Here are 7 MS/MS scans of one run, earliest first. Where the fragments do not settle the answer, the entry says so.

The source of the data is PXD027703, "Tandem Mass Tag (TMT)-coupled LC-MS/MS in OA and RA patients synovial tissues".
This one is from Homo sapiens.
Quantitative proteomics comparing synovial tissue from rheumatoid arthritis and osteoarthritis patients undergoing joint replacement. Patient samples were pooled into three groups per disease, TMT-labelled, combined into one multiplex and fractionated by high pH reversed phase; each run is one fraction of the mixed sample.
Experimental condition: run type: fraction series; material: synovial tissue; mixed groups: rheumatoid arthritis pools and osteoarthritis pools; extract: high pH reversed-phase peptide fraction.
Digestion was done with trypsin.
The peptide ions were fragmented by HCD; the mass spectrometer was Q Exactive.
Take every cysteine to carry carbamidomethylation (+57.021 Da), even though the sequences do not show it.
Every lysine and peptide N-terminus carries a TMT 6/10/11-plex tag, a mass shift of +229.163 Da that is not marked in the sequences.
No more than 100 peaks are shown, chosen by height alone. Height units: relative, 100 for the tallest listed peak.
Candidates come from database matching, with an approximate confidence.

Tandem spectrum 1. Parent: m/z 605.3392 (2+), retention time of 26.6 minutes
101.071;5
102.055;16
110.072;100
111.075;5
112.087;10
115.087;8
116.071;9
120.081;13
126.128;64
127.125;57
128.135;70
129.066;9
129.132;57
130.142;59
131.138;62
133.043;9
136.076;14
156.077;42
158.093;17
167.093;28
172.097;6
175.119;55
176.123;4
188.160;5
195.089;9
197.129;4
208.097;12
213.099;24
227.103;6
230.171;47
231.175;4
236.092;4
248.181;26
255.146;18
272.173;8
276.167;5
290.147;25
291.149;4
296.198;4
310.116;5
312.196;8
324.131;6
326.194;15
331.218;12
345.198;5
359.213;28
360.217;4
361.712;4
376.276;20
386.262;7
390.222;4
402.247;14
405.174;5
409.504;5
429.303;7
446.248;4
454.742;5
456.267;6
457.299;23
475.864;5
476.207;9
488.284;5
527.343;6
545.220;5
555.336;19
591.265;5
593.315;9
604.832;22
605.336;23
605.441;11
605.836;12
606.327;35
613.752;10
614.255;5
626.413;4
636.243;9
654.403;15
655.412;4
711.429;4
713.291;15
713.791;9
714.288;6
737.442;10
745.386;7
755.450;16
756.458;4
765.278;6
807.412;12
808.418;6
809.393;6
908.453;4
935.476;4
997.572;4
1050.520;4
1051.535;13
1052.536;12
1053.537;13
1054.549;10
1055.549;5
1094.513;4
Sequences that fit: {"EPVVTLEGH": "confident, 99%"}
PTMs: only the fixed ones
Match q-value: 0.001
Source protein: Coronin-1A (CORO1A, P31146)
Peak assignments:
102.06 Imm-E
110.07 Imm-H
111.08 Imm-H M+1
126.13 reporter ion
127.13 reporter ion
128.14 reporter ion
129.13 reporter ion
130.14 reporter ion
131.14 reporter ion
156.08 y1+
195.09 y2-H2O+
213.10 y2+
230.17 tag ion
231.18 tag ion M+1
296.20 int PVV
324.13 y3-H2O+
331.22 a1+
359.21 b1+
360.22 b1+ M+1
456.27 b2+
527.34 a3+
555.34 b3+
605.34 prec++
605.84 prec++ M+1
626.41 a4+
654.40 b4+
655.41 b4+ M+1
737.44 b5-H2O+
755.45 b5+
756.46 b5+ M+1
997.57 b7+

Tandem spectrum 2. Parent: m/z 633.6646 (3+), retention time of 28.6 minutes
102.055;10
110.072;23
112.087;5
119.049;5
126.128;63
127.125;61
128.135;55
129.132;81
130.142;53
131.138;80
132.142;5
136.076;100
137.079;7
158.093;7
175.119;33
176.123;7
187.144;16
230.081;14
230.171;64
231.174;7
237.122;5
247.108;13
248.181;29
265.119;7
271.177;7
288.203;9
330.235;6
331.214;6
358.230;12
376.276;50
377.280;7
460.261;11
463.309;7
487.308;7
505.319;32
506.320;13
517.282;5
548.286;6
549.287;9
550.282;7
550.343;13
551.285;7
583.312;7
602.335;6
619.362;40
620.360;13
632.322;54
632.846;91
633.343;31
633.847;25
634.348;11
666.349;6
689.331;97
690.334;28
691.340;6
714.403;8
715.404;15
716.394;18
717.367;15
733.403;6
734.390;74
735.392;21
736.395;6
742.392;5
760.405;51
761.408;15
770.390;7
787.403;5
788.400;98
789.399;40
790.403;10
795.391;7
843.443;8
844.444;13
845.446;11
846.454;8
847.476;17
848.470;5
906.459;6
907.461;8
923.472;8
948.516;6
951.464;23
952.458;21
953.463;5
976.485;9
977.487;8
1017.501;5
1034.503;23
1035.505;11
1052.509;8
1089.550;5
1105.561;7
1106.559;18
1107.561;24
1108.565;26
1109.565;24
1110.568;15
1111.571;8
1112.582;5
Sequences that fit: {"TEGDGVYTLN[Deamidated]NEK": "confident, 99%"}
PTMs: deamidation on N10
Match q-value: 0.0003
Source protein: Haptoglobin (HP, P00738)
Peak assignments:
102.06 Imm-E
126.13 reporter ion
127.13 reporter ion
128.14 reporter ion
129.13 reporter ion
130.14 reporter ion
131.14 reporter ion
132.14 reporter ion M+1
136.08 Imm-Y
137.08 Imm-Y M+1
230.17 tag ion
231.17 tag ion M+1
237.12 int YT-CO
247.11 int YT-H2O
265.12 int YT
376.28 y1+
377.28 y1+ M+1
460.26 b2+
487.31 y2-H2O+
505.32 y2+
506.32 y2+ M+1
517.28 b3+
602.34 y3-NH3+
619.36 y3+
620.36 y3+ M+1
689.33 b5+
690.33 b5+ M+1
691.34 b5+ M+2
717.37 y4-NH3+
734.39 y4+
735.39 y4+ M+1
736.40 y4+ M+2
760.41 a6+
761.41 a6+ M+1
770.39 b6-H2O+
788.40 b6+
789.40 b6+ M+1
790.40 b6+ M+2
847.48 y5+
923.47 a7+
948.52 y6+
951.46 b7+
1034.50 b8-H2O+
1035.51 b8-H2O+ M+1
1052.51 b8+

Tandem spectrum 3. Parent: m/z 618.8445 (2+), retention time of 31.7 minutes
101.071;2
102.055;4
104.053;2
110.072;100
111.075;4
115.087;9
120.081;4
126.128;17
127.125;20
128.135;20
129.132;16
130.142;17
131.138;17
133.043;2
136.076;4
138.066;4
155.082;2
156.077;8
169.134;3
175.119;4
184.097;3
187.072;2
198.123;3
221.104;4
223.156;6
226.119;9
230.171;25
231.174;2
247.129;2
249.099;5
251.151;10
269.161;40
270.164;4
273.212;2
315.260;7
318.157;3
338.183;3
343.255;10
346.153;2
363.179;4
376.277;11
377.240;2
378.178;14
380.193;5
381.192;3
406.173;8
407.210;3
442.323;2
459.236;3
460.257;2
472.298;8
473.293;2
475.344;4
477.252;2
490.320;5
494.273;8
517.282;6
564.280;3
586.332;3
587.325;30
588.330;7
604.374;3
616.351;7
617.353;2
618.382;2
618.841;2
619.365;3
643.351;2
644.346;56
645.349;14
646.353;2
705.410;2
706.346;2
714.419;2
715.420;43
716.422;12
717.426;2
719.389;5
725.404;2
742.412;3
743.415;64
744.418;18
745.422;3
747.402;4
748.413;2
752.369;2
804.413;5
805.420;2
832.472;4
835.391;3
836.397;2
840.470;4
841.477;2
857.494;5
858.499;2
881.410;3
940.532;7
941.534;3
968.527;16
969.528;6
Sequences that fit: {"IEDGVPQHL": "confident, 99%"}
PTMs: only the fixed ones
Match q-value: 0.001
Source protein: Collagen alpha-3(VI) chain (COL6A3, P12111)
Peak assignments:
101.07 Imm-Q
102.06 Imm-E
110.07 Imm-H
111.08 Imm-H M+1
126.13 reporter ion
127.13 reporter ion
128.14 reporter ion
129.13 reporter ion
130.14 reporter ion
131.14 reporter ion
198.12 int PQ-CO
226.12 int PQ
230.17 tag ion
231.17 tag ion M+1
251.15 y2-H2O+
269.16 y2+
270.16 y2+ M+1
315.26 a1+
343.26 b1+
363.18 int PQH
380.19 y3-NH3+
472.30 b2+
477.25 y4-NH3+
494.27 y4+
587.33 b3+
588.33 b3+ M+1
616.35 a4+
617.35 a4+ M+1
618.84 prec++
644.35 b4+
645.35 b4+ M+1
646.35 b4+ M+2
715.42 a5+
716.42 a5+ M+1
717.43 a5+ M+2
725.40 b5-H2O+
743.42 b5+
744.42 b5+ M+1
745.42 b5+ M+2
840.47 b6+
841.48 b6+ M+1
940.53 a7+
941.53 a7+ M+1
968.53 b7+
969.53 b7+ M+1

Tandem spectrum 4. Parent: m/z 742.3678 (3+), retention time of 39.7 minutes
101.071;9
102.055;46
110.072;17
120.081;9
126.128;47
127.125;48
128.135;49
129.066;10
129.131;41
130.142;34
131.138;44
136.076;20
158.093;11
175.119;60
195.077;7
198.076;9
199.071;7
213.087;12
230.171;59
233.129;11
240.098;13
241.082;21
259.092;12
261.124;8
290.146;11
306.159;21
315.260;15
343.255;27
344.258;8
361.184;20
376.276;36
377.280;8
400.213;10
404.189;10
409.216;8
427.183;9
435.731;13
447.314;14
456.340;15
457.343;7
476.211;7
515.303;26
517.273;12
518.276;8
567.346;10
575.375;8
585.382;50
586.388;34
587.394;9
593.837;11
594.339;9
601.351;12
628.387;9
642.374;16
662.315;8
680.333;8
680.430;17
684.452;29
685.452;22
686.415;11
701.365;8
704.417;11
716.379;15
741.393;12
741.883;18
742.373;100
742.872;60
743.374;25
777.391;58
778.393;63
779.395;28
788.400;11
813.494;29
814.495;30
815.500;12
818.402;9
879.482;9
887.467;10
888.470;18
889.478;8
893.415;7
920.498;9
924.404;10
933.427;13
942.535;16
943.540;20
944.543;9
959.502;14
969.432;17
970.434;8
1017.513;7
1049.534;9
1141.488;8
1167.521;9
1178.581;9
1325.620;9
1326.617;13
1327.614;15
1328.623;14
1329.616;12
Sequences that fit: {"GTGGVDTAAVGSVFDVSN[Deamidated]ADR": "confident, 99%"}
PTMs: deamidation on N18
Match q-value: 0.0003
Source protein: Creatine kinase M-type (CKM, P06732)
Peak assignments:
120.08 Imm-F
126.13 reporter ion
127.13 reporter ion
128.14 reporter ion
129.13 reporter ion
130.14 reporter ion
131.14 reporter ion
158.09 y1-NH3+
175.12 y1+
230.17 tag ion
290.15 y2+
361.18 y3+
476.21 y4+
601.35 b5+
662.32 y6+
716.38 b6+
742.37 prec+++
888.47 b8+
889.48 b8+ M+1
924.40 y8+
959.50 b9+
1167.52 y11+

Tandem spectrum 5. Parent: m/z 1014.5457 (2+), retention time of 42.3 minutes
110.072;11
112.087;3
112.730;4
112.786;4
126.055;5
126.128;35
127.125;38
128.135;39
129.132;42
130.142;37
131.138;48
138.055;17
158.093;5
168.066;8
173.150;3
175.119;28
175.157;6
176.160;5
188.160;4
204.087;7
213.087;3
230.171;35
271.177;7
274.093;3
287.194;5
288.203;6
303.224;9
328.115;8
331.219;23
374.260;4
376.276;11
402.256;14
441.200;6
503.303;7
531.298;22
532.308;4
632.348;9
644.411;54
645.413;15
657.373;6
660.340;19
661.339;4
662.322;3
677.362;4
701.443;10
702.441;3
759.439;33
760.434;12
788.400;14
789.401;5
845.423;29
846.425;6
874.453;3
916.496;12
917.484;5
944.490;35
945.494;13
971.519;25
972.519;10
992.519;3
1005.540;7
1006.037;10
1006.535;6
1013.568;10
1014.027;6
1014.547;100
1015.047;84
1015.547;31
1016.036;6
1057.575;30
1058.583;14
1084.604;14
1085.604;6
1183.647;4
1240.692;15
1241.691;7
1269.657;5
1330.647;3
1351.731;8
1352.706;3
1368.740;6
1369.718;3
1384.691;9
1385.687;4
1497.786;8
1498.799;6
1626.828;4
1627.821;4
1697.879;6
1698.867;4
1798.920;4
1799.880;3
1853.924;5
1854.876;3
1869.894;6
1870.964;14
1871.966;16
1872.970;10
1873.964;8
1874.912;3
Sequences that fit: {"TAEEQGVLPDDLSGVIR": "confident, 99%"}
PTMs: only the fixed ones
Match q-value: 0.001
Source protein: Guanine nucleotide-binding protein G(i) subunit alpha-2 (GNAI2, P04899)
Peak assignments:
112.09 Imm-R-NH3
126.13 reporter ion
127.13 reporter ion
128.14 reporter ion
129.13 reporter ion
130.14 reporter ion
131.14 reporter ion
158.09 y1-NH3+
175.12 y1+
213.09 int PD
230.17 tag ion
271.18 y2-NH3+
288.20 y2+
303.22 a1+
328.12 int PDD
331.22 b1+
374.26 a2+
402.26 b2+
441.20 int LPDD
503.30 a3+
531.30 b3+
632.35 a4+
644.41 y6+
645.41 y6+ M+1
660.34 b4+
661.34 b4+ M+1
759.44 y7+
788.40 b5+
789.40 b5+ M+1
845.42 b6+
846.43 b6+ M+1
916.50 a7+
944.49 b7+
945.49 b7+ M+1
971.52 y9+
972.52 y9+ M+1
1005.54 prec-H2O++
1006.04 prec-NH3++
1006.54 prec-NH3++ M+1
1014.55 prec++
1015.05 prec++ M+1
1015.55 prec++ M+2
1057.58 b8+
1058.58 b8+ M+1
1084.60 y10+
1085.60 y10+ M+1
1240.69 y12+
1241.69 y12+ M+1
1269.66 b10+
1351.73 y13-NH3+
1368.74 y13+
1384.69 b11+
1385.69 b11+ M+1
1626.83 y15+
1627.82 y15+ M+1
1697.88 y16+

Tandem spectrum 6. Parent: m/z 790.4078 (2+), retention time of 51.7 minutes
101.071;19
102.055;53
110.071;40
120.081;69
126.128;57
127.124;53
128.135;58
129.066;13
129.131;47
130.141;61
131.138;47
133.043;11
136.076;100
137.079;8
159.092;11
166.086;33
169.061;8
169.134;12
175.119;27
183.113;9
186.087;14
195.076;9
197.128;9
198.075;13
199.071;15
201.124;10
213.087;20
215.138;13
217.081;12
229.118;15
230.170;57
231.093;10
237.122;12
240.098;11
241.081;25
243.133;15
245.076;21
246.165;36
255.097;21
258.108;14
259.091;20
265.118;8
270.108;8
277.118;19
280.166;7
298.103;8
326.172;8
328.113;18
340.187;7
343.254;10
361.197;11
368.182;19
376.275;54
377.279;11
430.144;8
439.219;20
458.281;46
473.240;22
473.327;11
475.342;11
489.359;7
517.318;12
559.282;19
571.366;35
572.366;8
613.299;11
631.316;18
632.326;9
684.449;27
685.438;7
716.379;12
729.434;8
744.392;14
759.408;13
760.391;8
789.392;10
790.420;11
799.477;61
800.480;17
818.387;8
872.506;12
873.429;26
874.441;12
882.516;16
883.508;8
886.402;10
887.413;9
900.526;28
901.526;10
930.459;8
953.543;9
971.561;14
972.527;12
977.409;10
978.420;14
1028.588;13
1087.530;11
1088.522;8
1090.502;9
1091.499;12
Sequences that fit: {"LDILDTAGQEEF": "confident, 99%"}
PTMs: only the fixed ones
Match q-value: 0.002
Peak assignments:
101.07 Imm-Q
102.06 Imm-E
120.08 Imm-F
126.13 reporter ion
127.12 reporter ion
128.14 reporter ion
129.13 reporter ion
130.14 reporter ion
131.14 reporter ion
166.09 y1+
230.17 tag ion
277.12 y2-H2O+
343.25 b1+
458.28 b2+
571.37 b3+
572.37 b3+ M+1
684.45 b4+
799.48 b5+
800.48 b5+ M+1
882.52 b6-H2O+
900.53 b6+
901.53 b6+ M+1
953.54 b7-H2O+
971.56 b7+
1028.59 b8+

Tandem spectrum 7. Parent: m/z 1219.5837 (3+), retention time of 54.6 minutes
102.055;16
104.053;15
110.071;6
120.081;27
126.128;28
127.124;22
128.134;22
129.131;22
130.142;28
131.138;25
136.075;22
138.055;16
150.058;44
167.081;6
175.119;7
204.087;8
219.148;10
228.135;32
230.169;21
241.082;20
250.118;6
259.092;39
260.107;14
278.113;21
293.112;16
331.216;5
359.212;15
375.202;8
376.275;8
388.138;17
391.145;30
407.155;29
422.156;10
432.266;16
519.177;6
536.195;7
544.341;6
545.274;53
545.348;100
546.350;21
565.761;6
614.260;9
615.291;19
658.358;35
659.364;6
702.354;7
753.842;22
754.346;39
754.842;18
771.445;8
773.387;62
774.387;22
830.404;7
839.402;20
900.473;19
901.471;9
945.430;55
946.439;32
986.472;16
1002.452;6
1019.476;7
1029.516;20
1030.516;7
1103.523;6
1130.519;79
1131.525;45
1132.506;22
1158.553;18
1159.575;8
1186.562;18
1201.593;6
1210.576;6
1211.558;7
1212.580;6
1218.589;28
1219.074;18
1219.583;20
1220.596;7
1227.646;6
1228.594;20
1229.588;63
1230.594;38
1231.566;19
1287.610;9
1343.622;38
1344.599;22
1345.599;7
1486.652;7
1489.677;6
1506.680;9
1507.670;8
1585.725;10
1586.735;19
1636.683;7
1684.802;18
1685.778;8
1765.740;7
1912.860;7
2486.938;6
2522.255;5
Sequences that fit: {"TTIPEEEEEEEEAAGVVVEEELFHQQGTP[Oxidation]R": "likely, 70%"}
Peak assignments:
102.06 Imm-E
110.07 Imm-H
120.08 Imm-F
126.13 reporter ion
127.12 reporter ion
128.13 reporter ion
129.13 reporter ion
130.14 reporter ion
131.14 reporter ion
136.08 y2-NH3++
175.12 y1+
228.14 int AGV
230.17 tag ion
331.22 b1+
432.27 b2+
545.35 b3+
546.35 b3+ M+1
702.35 y6+
771.45 b5+
839.40 y7+
900.47 b6+
901.47 b6+ M+1
986.47 y8+
1029.52 b7+
1030.52 b7+ M+1
1158.55 b8+
1211.56 y10-NH3+
1228.59 y10+
1287.61 b9+
1585.73 y13+
1684.80 y14+